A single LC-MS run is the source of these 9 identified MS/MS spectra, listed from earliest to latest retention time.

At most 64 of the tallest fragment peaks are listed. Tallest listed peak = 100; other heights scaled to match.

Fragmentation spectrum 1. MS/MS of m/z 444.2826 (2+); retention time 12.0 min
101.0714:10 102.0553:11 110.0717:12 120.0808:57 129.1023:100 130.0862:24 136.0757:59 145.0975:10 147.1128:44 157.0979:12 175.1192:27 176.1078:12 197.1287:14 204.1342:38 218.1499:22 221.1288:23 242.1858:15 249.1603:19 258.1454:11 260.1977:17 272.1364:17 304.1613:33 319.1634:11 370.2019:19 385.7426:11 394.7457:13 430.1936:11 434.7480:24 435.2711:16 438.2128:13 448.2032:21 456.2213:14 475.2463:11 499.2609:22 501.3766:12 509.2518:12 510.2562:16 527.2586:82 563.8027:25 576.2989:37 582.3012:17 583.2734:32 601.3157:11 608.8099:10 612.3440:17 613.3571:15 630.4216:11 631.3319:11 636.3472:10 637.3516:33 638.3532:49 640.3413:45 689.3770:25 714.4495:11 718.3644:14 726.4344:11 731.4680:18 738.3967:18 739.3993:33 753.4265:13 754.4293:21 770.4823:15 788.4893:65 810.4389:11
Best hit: VGTEILKK [very strong, 99%]
Fragment ions: 147.1128 [y(1) +K], 501.3766 [y(4) +ILK], 630.4216 [y(5) +E], 731.4680 [y(6) +T], 788.4893 [y(7) +G], 394.7457 [y(7)(2+)], 157.0979 [b(2) +VG], 258.1454 [b(3) +T], 613.3571 [b(6) +EIL], 130.0862 [y(1)-17], 770.4823 [y(7)-18], 385.7426 [y(7)-18(2+)], 129.1023 [a(2)], 102.0553 [imm. E]
Probably mixed in: RDPSAIIKEDGK, charge 3, m/z 443.58; its peaks: 204.1342 [y(2)], 272.1364 [b(2)], 319.1634 [y(3)], 448.2032 [y(4)], 456.2213 [b(4)], 527.2586 [b(5)], 576.2989 [y(5)], 640.3413 [b(6)], 753.4265 [b(7)]

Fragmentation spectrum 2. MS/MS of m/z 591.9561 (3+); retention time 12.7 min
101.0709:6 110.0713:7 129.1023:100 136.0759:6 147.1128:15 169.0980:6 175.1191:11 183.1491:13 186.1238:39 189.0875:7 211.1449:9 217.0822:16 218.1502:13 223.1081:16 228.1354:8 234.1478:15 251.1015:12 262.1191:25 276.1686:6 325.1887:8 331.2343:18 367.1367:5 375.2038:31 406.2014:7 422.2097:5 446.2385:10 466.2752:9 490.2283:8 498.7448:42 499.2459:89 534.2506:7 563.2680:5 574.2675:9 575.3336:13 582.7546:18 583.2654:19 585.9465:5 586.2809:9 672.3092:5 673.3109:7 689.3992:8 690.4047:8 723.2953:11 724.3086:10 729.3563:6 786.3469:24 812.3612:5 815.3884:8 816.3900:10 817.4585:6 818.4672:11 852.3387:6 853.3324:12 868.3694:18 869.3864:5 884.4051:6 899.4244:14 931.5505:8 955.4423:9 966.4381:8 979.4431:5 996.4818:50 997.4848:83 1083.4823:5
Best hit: [Gln->pyro-Glu]-QQTEKDLEKQEAESK [strong, 90%]
Fragment ions: 147.1128 [y(1) +K], 234.1478 [y(2) +S], 563.2680 [y(5) +EAE], 955.4423 [b(8)], 129.1023 [y(1)-18], 673.3109 [y(6)-18], 585.9465 [precursor-18(3+)], 586.2809 [precursor-17(3+)], 101.0709 [imm. Q]
Probably mixed in: GKPLNSYGMSK, charge 2, m/z 591.30; its peaks: 186.1238 [b(2)], 422.2097 [y(4)], 786.3469 [y(7)], 899.4244 [y(8)], 996.4818 [y(9)]

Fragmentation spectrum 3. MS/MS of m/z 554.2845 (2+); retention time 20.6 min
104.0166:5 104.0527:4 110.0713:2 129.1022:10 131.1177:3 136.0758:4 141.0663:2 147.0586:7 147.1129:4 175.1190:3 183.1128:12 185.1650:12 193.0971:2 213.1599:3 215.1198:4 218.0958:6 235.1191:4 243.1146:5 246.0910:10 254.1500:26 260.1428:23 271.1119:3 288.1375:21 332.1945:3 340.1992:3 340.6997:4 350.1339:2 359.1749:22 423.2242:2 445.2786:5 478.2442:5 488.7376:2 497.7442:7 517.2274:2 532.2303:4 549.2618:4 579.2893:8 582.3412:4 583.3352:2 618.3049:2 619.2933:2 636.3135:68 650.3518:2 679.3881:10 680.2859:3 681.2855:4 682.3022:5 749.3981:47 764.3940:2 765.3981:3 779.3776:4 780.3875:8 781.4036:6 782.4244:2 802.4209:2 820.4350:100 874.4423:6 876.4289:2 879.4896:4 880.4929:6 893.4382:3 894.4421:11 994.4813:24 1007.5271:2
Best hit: IC[+71.0371]AIGTTAMR [strong, 90%]
Fragment ions: 175.1190 [y(1) +R], 478.2442 [y(4) +TAM], 579.2893 [y(5) +T], 636.3135 [y(6) +G], 749.3981 [y(7) +I], 820.4350 [y(8) +A], 994.4813 [y(9) +C[+71.0371]], 497.7442 [y(9)(2+)], 288.1375 [b(2) +IC[+71.0371]], 359.1749 [b(3) +A], 802.4209 [b(8)], 618.3049 [y(6)-18], 619.2933 [y(6)-17], 488.7376 [y(9)-18(2+)], 260.1428 [a(2)], 218.0958 [internal C[+71.0371]A-28], 246.0910 [internal C[+71.0371]A], 104.0527 [imm. M]
Probably mixed in: KAGYEMVVTPHIGQK, charge 3, m/z 553.30; its peaks: 147.1129 [y(1)], 332.1945 [y(3)], 445.2786 [y(4)], 679.3881 [y(6)], 779.3776 [b(7)]

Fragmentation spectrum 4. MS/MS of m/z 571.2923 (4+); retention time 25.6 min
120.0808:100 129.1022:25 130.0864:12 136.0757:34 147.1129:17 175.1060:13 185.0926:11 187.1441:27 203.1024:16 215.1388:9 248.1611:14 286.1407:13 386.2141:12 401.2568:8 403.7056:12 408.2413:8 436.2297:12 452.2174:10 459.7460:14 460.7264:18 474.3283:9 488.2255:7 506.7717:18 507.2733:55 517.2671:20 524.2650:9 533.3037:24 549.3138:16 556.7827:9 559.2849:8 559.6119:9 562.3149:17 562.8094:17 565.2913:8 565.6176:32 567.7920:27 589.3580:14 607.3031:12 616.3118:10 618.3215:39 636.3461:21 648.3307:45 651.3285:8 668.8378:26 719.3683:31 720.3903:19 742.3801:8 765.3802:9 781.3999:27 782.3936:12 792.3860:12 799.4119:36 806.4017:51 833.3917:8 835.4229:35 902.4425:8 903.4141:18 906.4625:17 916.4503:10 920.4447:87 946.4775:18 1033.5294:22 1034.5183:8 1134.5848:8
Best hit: LANHLSYFTTTINSADSNGKK [very strong, 99%]
Fragment ions: 147.1129 [y(1) +K], 533.3037 [y(5)], 648.3307 [y(6) +D], 719.3683 [y(7) +A], 806.4017 [y(8) +S], 403.7056 [y(8)(2+)], 920.4447 [y(9) +N], 460.7264 [y(9)(2+)], 1033.5294 [y(10) +I], 517.2671 [y(10)(2+)], 1134.5848 [y(11) +T], 567.7920 [y(11)(2+)], 618.3215 [y(12)(2+) +T], 668.8378 [y(13)(2+) +T], 742.3801 [y(14)(2+) +F], 616.3118 [y(17)(3+) +LSY], 436.2297 [b(4)], 549.3138 [b(5) +L], 636.3461 [b(6) +S], 799.4119 [b(7) +Y], 946.4775 [b(8) +F], 524.2650 [b(9)(2+) +T], 782.3936 [b(14)(2+)], 129.1022 [y(1)-18], 130.0864 [y(1)-17], 902.4425 [y(9)-18], 903.4141 [y(9)-17], 452.2174 [y(9)-17(2+)], 559.2849 [y(11)-17(2+)], 781.3999 [b(7)-18], 175.1060 [internal TT-28], 185.0926 [internal TT-18], 187.1441 [internal TI-28], 203.1024 [internal TT], 215.1388 [internal TI], 120.0808 [imm. F], 136.0757 [imm. Y]

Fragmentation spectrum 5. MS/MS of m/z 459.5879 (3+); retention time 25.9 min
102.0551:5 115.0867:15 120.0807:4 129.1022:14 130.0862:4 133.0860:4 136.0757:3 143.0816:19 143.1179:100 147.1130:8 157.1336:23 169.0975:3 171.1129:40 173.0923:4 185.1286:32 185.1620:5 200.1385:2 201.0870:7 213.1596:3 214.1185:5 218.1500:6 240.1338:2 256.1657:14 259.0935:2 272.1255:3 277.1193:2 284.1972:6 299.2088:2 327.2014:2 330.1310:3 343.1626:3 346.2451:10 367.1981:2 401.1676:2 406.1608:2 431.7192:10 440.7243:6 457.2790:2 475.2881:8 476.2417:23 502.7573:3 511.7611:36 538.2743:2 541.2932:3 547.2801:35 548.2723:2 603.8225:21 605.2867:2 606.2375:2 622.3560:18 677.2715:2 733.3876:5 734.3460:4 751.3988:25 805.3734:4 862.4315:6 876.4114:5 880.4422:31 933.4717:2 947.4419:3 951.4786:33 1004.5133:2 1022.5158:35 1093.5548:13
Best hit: AVLAAAEEFEKAK [very strong, 99%]
Fragment ions: 147.1130 [y(1) +K], 218.1500 [y(2) +A], 346.2451 [y(3) +K], 475.2881 [y(4) +E], 622.3560 [y(5) +F], 751.3988 [y(6) +E], 880.4422 [y(7) +E], 440.7243 [y(7)(2+)], 951.4786 [y(8) +A], 476.2417 [y(8)(2+)], 1022.5158 [y(9) +A], 511.7611 [y(9)(2+)], 1093.5548 [y(10) +A], 547.2801 [y(10)(2+)], 603.8225 [y(11)(2+) +L], 171.1129 [b(2) +AV], 284.1972 [b(3) +L], 129.1022 [y(1)-18], 130.0862 [y(1)-17], 200.1385 [y(2)-18], 457.2790 [y(4)-18], 733.3876 [y(6)-18], 367.1981 [y(6)-18(2+)], 862.4315 [y(7)-18], 431.7192 [y(7)-18(2+)], 933.4717 [y(8)-18], 1004.5133 [y(9)-18], 502.7573 [y(9)-18(2+)], 538.2743 [y(10)-18(2+)], 143.1179 [a(2)], 115.0867 [internal AA-28], 143.0816 [internal AA], 157.1336 [internal LA-28], 173.0923 [internal AE-28], 185.1286 [internal LA], 201.0870 [internal AE], 213.1596 [internal VL], 214.1185 [internal AAA], 256.1657 [internal LAA], 259.0935 [internal EE], 272.1255 [internal AAE], 277.1193 [internal EF], 327.2014 [internal LAAA], 330.1310 [internal AEE], 343.1626 [internal AAAE], 401.1676 [internal AAEE], 406.1608 [internal EEF], 102.0551 [imm. E], 120.0807 [imm. F]

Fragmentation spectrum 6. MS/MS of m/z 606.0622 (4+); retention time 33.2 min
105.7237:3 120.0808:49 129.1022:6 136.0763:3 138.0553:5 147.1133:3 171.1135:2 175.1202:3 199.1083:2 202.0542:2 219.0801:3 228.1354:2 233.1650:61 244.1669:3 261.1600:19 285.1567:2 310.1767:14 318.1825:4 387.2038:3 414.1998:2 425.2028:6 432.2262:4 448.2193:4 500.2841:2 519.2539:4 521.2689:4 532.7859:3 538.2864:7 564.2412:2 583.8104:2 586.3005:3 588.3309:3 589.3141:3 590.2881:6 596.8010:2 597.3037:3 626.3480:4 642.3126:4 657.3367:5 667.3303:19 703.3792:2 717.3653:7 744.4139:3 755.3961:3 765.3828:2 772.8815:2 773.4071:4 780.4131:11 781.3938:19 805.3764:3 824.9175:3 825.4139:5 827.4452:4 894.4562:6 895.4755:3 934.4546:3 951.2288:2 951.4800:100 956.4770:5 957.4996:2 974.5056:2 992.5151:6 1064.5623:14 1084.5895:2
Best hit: TPLSLNFSPENHKEGLATYFR [very strong, 99%]
Fragment ions: 175.1202 [y(1) +R], 586.3005 [y(4) +TYF], 657.3367 [y(5) +A], 827.4452 [y(7) +GL], 956.4770 [y(8) +E], 1084.5895 [y(9) +K], 781.3938 [y(13)(2+)], 521.2689 [y(13)(3+)], 824.9175 [y(14)(2+) +S], 199.1083 [b(2) +TP], 626.3480 [b(6)], 773.4071 [b(7) +F], 957.4996 [b(9) +SP], 772.8815 [y(13)-17(2+)], 755.3961 [b(7)-18], 171.1135 [a(2)], 120.0808 [imm. F], 136.0763 [imm. Y], 825.4139 [y(14)(2+)+i]
Probably mixed in: MSHAHPTFTEAIKEAALAATGDR, charge 4, m/z 607.05; its peaks: 219.0801 [b(2)], 448.2193 [y(4)], 519.2539 [y(5)], 590.2881 [y(6)], 703.3792 [y(7)]

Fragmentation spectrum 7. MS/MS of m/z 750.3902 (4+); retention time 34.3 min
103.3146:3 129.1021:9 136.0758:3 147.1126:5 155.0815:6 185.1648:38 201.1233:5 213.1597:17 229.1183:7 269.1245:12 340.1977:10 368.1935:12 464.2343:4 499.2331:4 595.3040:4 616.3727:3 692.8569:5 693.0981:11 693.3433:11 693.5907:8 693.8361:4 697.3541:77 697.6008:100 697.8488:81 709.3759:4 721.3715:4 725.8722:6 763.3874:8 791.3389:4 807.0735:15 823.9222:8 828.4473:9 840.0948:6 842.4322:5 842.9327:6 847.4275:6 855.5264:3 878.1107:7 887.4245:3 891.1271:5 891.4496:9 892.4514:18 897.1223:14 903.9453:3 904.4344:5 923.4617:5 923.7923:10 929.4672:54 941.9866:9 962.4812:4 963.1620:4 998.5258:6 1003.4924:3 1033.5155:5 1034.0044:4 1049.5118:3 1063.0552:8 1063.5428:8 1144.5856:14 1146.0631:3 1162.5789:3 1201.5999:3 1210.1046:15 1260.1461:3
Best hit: VLPGNVMYELVHNDRVIGGVDEKSTEK [very strong, 99%]
Fragment ions: 147.1126 [y(1) +K], 464.2343 [y(4) +STE], 721.3715 [y(6) +EK], 1049.5118 [y(10)], 1162.5789 [y(11) +I], 709.3759 [y(13)(2+) +RV], 823.9222 [y(15)(2+) +ND], 892.4514 [y(16)(2+) +H], 595.3040 [y(16)(3+)], 941.9866 [y(17)(2+) +V], 998.5258 [y(18)(2+) +L], 1063.0552 [y(19)(2+) +E], 1144.5856 [y(20)(2+) +Y], 763.3874 [y(20)(3+)], 1210.1046 [y(21)(2+) +M], 807.0735 [y(21)(3+)], 840.0948 [y(22)(3+) +V], 878.1107 [y(23)(3+) +N], 897.1223 [y(24)(3+) +G], 929.4672 [y(25)(3+) +P], 697.3541 [y(25)(4+)], 213.1597 [b(2) +VL], 1003.4924 [b(9)], 129.1021 [y(1)-18], 1201.5999 [y(21)-17(2+)], 185.1648 [a(2)], 269.1245 [internal PGN], 368.1935 [internal PGNV], 499.2331 [internal PGNVM], 136.0758 [imm. Y], 697.6008 [y(25)(4+)+i], 697.8488 [y(25)(4+)+2i]

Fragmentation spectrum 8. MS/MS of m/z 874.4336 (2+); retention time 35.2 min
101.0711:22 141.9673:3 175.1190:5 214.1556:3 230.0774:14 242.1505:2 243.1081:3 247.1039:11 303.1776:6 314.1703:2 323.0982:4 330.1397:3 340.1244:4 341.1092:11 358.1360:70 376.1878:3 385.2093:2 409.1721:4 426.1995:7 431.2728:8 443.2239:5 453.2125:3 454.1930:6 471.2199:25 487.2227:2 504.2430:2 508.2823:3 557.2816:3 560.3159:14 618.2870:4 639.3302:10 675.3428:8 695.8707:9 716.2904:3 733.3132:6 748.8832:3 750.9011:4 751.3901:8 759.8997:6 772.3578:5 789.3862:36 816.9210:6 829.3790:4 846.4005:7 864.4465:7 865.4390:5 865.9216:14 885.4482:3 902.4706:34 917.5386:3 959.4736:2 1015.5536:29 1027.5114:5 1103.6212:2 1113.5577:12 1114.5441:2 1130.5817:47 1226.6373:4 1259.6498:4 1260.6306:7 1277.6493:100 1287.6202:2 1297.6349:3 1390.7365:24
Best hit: DNQIFDLINDEKQR [very strong, 99%]
Fragment ions: 175.1190 [y(1) +R], 303.1776 [y(2) +Q], 431.2728 [y(3) +K], 560.3159 [y(4) +E], 675.3428 [y(5) +D], 789.3862 [y(6) +N], 902.4706 [y(7) +I], 1015.5536 [y(8) +L], 508.2823 [y(8)(2+)], 1130.5817 [y(9) +D], 1277.6493 [y(10) +F], 639.3302 [y(10)(2+)], 1390.7365 [y(11) +I], 695.8707 [y(11)(2+)], 759.8997 [y(12)(2+) +Q], 816.9210 [y(13)(2+) +N], 230.0774 [b(2) +DN], 358.1360 [b(3) +Q], 471.2199 [b(4) +I], 618.2870 [b(5) +F], 733.3132 [b(6) +D], 846.4005 [b(7) +L], 772.3578 [y(6)-17], 885.4482 [y(7)-17], 443.2239 [y(7)-17(2+)], 1113.5577 [y(9)-17], 557.2816 [y(9)-17(2+)], 1259.6498 [y(10)-18], 1260.6306 [y(10)-17], 750.9011 [y(12)-18(2+)], 751.3901 [y(12)-17(2+)], 340.1244 [b(3)-18], 341.1092 [b(3)-17], 453.2125 [b(4)-18], 454.1930 [b(4)-17], 716.2904 [b(6)-17], 829.3790 [b(7)-17], 330.1397 [a(3)], 865.9216 [precursor-17(2+)], 214.1556 [internal QI-28], 242.1505 [internal QI], 243.1081 [internal NQ], 376.1878 [internal IFD], 504.2430 [internal QIFD], 101.0711 [imm. Q]
Probably mixed in: AAQTLRDDLELVNGVYPEFSKEK, charge 3, m/z 874.79; its peaks: 864.4465 [y(7)], 1027.5114 [y(8)], 1226.6373 [b(11)], 1297.6349 [y(11)]

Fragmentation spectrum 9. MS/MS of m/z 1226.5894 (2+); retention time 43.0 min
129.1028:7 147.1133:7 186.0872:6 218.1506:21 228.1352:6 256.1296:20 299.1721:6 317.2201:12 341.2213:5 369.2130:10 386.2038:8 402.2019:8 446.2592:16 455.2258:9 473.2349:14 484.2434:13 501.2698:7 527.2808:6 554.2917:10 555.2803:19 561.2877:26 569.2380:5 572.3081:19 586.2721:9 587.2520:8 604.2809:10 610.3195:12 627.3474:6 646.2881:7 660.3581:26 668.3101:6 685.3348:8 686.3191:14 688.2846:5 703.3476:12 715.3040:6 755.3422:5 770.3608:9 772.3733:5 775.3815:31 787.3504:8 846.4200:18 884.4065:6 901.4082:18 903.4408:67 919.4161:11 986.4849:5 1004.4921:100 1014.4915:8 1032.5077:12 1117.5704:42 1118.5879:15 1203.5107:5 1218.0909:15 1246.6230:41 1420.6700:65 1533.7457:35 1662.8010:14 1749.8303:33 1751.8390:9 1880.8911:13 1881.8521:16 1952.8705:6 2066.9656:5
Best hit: VSSINAMSELC[+71.0371]EITGADVDEVAK [strong, 90%]
Fragment ions: 147.1133 [y(1) +K], 218.1506 [y(2) +A], 317.2201 [y(3) +V], 446.2592 [y(4) +E], 561.2877 [y(5) +D], 660.3581 [y(6) +V], 775.3815 [y(7) +D], 846.4200 [y(8) +A], 903.4408 [y(9) +G], 1004.4921 [y(10) +T], 1117.5704 [y(11) +I], 1246.6230 [y(12) +E], 1420.6700 [y(13) +C[+71.0371]], 1533.7457 [y(14) +L], 1662.8010 [y(15) +E], 1749.8303 [y(16) +S], 1880.8911 [y(17) +M], 501.2698 [b(5)], 572.3081 [b(6) +A], 703.3476 [b(7) +M], 919.4161 [b(9) +SE], 1032.5077 [b(10) +L], 129.1028 [y(1)-18], 986.4849 [y(10)-18], 256.1296 [b(3)-18], 369.2130 [b(4)-18], 484.2434 [b(5)-17], 554.2917 [b(6)-18], 555.2803 [b(6)-17], 685.3348 [b(7)-18], 686.3191 [b(7)-17], 772.3733 [b(8)-18], 901.4082 [b(9)-18], 1014.4915 [b(10)-18], 1218.0909 [precursor-17(2+)], 186.0872 [internal NA], 228.1352 [internal IN], 299.1721 [internal INA], 386.2038 [internal SINA], 402.2019 [internal SSIN]

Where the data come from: The study covers Cellulophaga lytica and Pseudosulfitobacter pseudonitzschiae. Recorded for this sample: material: cells from agar colonies; medium: RMAR agar (1.2% agar). For digestion, trypsin was used. How were the spectra acquired? On Orbitrap Exploris 480, using HCD.